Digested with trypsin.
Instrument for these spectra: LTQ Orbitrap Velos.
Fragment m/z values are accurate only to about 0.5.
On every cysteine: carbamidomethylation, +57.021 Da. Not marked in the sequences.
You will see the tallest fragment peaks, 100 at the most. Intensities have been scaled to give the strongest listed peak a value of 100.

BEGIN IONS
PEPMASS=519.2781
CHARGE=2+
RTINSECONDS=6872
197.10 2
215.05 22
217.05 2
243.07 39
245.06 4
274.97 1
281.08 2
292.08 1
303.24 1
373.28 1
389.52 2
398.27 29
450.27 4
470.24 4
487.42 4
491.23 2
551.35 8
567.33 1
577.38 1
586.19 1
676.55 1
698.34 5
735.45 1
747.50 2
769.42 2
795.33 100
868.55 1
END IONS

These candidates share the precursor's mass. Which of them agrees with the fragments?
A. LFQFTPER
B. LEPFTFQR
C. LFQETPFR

Option B.

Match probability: 0.99
Assigned peaks:
303.24  y2
450.27  y3
551.35  y4
698.34  y5
795.33  y6
398.27  y6++
243.07  b2
487.42  b4
735.45  b6
470.24  b4-NH3
215.05  a2